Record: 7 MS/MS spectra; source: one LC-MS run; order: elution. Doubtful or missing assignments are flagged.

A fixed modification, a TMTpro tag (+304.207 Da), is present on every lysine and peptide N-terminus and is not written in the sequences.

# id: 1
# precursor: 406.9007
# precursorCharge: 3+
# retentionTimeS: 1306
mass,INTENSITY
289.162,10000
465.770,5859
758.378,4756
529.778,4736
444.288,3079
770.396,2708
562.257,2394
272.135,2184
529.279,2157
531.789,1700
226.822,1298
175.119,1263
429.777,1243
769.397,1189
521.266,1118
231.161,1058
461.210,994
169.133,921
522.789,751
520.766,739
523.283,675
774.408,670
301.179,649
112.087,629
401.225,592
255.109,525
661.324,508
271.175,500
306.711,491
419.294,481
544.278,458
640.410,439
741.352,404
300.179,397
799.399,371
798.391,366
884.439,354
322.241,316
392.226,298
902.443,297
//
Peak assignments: 289.162 y2, 465.770 b6^2, 758.378 y7, 562.257 y5, 272.135 y2-17, 175.119 y1, 231.161 b1^2, 461.210 y4, 522.789 b7^2, 112.087 imm(R-17), 401.225 prec-17^3, 661.324 y6, 271.175 b2-17^2, 640.410 b3-17, 741.352 y7-17
Assignment: RPVTGN[Deamidated]NR (secure)

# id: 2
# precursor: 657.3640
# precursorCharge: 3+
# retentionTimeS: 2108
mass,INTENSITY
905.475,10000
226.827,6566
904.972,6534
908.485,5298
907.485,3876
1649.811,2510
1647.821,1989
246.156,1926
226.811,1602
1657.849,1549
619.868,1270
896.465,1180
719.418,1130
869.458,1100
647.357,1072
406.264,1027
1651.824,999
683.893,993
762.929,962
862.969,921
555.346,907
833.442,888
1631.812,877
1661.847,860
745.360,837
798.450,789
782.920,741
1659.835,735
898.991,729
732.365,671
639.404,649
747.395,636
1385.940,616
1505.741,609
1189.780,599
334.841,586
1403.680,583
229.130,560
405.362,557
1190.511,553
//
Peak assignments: 246.156 y2, 619.868 b6^2, 719.418 b8^2, 647.357 y9^2, 406.264 b1, 683.893 b7^2, 762.929 b9^2, 862.969 b11^2, 555.346 b5^2, 798.450 b10^2, 782.920 y12^2, 732.365 y7, 747.395 y11^2, 229.130 y2-17
Assignment: TAAEKEQASAQ[Deamidated]AR (secure)
Source protein: Uncharacterized protein (Bd2697, Q6MJS2)

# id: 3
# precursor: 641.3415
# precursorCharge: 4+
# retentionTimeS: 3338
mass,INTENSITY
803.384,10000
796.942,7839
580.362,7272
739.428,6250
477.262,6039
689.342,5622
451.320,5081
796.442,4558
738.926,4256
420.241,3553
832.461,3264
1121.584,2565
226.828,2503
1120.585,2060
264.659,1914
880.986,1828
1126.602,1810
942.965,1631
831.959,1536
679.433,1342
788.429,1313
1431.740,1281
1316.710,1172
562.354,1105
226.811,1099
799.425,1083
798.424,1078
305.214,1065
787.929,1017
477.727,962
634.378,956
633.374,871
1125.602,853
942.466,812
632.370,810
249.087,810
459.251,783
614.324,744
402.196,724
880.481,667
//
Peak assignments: 803.384 b5, 796.942 y11^2+i, 580.362 y2, 739.428 y10^2+i, 477.262 b2, 689.342 b4, 451.320 y1, 796.442 y11^2, 738.926 y10^2, 420.241 b1, 942.965 b15^2+i, 831.959 y12^2, 679.433 y3, 788.429 y11-17^2+i, 562.354 y2-18, 305.214 whole tag, 787.929 y11-17^2, 942.466 b15^2, 459.251 b2-18, 880.481 y13^2
Assignment: DGPDNPAN[Deamidated]GPRPLYNVEK (probable) or DGPDNPANGPRPLYN[Deamidated]VEK (outside chance)

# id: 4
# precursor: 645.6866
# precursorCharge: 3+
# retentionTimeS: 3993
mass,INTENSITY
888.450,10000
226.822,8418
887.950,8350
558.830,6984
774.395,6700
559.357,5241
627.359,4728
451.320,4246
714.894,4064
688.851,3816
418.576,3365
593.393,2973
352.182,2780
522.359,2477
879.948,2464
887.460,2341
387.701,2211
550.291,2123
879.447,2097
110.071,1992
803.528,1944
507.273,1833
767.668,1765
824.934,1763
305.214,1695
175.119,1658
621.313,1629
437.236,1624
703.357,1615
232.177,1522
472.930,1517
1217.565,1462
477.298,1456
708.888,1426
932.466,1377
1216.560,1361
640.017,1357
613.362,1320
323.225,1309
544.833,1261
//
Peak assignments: 559.357 y5, 714.894 y12^2, 688.851 b9^2, 507.273 b2, 305.214 whole tag, 175.119 y1, 621.313 b3, 437.236 b5-17^2, 932.466 y8
Assignment: SN[Deamidated]NIRIEEDLLGTR (favoured)

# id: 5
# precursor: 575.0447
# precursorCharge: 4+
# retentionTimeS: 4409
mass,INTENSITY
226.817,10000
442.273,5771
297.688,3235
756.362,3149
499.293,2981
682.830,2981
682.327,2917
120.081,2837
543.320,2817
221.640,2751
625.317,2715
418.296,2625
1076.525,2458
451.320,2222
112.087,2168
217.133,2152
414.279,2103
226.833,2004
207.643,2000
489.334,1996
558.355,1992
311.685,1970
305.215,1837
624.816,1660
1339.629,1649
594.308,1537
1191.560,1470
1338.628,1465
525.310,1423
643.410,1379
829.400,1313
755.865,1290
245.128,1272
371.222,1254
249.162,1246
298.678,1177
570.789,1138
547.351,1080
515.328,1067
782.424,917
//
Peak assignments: 442.273 b1, 682.830 y10^2+i, 682.327 y10^2, 120.081 imm(F), 543.320 b2, 221.640 b1^2, 625.317 y9^2, 112.087 imm(R-17), 414.279 a1, 311.685 b3-18^2, 305.215 whole tag, 525.310 b2-18, 829.400 y12^2, 755.865 y11^2, 570.789 prec-17^4, 515.328 a2
Assignment: HTPFFNGYRP[Oxidation]QFYFR (outside chance)

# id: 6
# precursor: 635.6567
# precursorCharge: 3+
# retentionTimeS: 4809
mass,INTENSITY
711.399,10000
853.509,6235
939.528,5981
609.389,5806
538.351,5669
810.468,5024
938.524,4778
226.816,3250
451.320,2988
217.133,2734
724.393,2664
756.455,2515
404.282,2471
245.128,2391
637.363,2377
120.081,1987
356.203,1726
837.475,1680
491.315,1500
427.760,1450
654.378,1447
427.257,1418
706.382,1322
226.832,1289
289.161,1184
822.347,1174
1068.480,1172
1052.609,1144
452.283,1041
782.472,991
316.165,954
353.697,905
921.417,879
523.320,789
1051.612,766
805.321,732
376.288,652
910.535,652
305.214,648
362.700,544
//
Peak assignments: 724.393 b4, 637.363 b3, 120.081 imm(F), 837.475 b5, 706.382 b4-18, 289.161 y2, 822.347 y6, 1068.480 y8, 452.283 b1, 921.417 y7, 523.320 b2, 805.321 y6-17, 305.214 whole tag
Assignment: FANSLFVNNW[Trp->Kynurenin]DNR (probable)

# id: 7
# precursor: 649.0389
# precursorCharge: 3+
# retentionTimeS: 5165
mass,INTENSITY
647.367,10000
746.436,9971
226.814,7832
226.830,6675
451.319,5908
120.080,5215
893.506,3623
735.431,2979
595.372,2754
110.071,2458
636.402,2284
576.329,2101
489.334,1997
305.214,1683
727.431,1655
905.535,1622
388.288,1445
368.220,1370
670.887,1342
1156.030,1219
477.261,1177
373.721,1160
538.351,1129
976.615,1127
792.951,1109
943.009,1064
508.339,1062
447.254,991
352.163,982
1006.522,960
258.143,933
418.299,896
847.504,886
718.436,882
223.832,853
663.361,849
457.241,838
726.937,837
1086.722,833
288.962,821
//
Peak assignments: 647.367 b4, 746.436 b5, 451.319 y1, 120.080 imm(F), 893.506 b6, 735.431 y5, 576.329 b3, 305.214 whole tag, 905.535 y7, 368.220 y5^2, 477.261 b2, 508.339 y2, 352.163 int(FFG), 258.143 int(GLS), 718.436 a5
Assignment: GDVAVFFGLSGT[Dehydrated]GK (uncertain) or GDVAVFFGLS[Dehydrated]GTGK (uncertain)

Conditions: Digested with trypsin. The instrument was Orbitrap Fusion Lumos.